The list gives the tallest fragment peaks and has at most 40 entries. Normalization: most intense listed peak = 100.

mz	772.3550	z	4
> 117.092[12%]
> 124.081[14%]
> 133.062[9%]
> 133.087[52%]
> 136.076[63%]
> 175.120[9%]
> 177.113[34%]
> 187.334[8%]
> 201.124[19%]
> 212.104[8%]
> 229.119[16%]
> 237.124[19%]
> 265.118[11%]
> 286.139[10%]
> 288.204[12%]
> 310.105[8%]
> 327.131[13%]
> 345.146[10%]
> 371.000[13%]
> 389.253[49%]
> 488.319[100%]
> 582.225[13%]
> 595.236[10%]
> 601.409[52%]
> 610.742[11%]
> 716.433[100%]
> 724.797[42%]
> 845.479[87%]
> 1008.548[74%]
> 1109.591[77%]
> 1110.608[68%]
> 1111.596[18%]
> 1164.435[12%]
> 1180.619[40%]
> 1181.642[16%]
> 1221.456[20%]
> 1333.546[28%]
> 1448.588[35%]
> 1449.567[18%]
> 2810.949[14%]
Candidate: AGMEEDHTYEGLDIDQ[+0.9840]TATYEDIVTLR (85%); alternatively AGMEEDHTYEGLDIDQTATYEDIVTLR isolated at M+1 (10%)
Either deamidation, or the instrument picked a heavier isotope.
PTMs: deamidation on Q16 | Elemental formula: C131H200N32O52S | Calculated monoisotopic mass: 3085.3710 Da | Mass error: +6.4 ppm | Explained intensity: 71% | Stretches of unproven order: A1-E10, I14-T17
Peak annotations, assuming the first: 136.076 is Y immonium | 175.120 is y1 | 201.124 is internal VT | 229.119 is internal LD | 237.124 is internal TY-CO | 265.118 is internal TY | 286.139 is internal GLD | 288.204 is y2 | 389.253 is y3 | 488.319 is y4 | 582.225 is b10(2+) | 601.409 is y5 | 610.742 is b11(2+) | 716.433 is y6 | 724.797 is b13(2+) | 845.479 is y7 | 1008.548 is y8 | 1109.591 is y9 | 1180.619 is y10 | 1333.546 is b12 | 1448.588 is b13

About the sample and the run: Sampled organism(s): Homo sapiens. The protease here was trypsin. Fragmented using HCD.